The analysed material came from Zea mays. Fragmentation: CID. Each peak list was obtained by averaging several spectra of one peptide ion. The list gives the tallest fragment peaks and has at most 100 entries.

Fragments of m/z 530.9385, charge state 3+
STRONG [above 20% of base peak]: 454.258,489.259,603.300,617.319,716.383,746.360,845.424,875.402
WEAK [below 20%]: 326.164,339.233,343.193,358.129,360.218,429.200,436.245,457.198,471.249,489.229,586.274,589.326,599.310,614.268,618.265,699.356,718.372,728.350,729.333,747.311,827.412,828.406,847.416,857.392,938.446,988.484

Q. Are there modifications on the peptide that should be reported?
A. Nope.

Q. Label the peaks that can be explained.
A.
360.218 y3
489.259 y4
603.300 y5
716.383 y6
845.424 y7
339.233 b3
454.258 b4
617.319 b5
746.360 b6
875.402 b7
988.484 b8
343.193 y3-NH3
471.249 y4-H2O
586.274 y5-NH3
699.356 y6-NH3
827.412 y7-H2O
618.265 y10-NH3²⁺
436.245 b4-H2O
599.310 b5-H2O
728.350 b6-H2O
729.333 b6-NH3
857.392 b7-H2O
429.200 b7-H2O²⁺
589.326 a5
718.372 a6
847.416 a7
326.164 int. PLD
358.129 int. NEN
457.198 int. NENV
489.229 int. PLDY
747.311 int. PLDYEE
828.406 y7-H2O+i

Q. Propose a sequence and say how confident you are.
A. KPLDYEELNENVK (prob. 99%)